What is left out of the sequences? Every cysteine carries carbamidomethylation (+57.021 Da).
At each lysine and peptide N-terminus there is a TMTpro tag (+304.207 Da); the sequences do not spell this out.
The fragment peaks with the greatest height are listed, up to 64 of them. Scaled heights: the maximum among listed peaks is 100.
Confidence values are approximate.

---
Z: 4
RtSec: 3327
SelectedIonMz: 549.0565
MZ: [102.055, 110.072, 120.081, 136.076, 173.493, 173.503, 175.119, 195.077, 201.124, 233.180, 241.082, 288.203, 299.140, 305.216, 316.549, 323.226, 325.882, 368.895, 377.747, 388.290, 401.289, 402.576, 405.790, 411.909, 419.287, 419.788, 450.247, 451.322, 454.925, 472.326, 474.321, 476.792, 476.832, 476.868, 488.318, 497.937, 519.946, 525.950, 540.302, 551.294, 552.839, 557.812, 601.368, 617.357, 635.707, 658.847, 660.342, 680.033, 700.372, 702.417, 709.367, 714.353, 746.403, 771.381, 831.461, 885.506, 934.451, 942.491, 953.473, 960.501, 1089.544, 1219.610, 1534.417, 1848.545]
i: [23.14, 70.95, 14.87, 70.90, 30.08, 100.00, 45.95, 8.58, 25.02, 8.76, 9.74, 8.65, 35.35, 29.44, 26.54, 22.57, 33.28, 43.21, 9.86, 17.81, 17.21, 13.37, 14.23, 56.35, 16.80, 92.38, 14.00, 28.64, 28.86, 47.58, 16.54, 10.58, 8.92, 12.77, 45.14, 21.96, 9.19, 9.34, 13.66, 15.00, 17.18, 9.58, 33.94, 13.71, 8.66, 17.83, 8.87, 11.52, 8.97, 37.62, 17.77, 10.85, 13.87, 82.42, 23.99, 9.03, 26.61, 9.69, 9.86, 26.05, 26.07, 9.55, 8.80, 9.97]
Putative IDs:
- TKHEEEETEALLR (99%)
Mods: only the fixed ones; Elemental formula: C82[13C]14H159N21[15N]4O32; Calculated mass: 2192.1934 Da; Precursor error: +1.6 ppm; Share of listed intensity explained: 49%; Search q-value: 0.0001
Annotated peaks:
102.055	immonium E
110.072	immonium H
175.119	y1
288.203	y2
305.216	tag ion
325.882	b3³⁺
368.895	b4³⁺
401.289	y3
411.909	b5³⁺
419.788	b2²⁺
454.925	b6³⁺
472.326	y4
488.318	b3²⁺
497.937	b7³⁺
552.839	b4²⁺
601.368	y5
617.357	b5²⁺
702.417	y6
746.403	b7²⁺
831.461	y7
942.491	y8-H2O
960.501	y8
1089.544	y9

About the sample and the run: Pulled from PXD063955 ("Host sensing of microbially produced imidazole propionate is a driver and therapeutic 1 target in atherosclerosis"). The sample was taken from Mus musculus. Digest: trypsin. The instrument in this experiment was Orbitrap Fusion; ions were fragmented by HCD.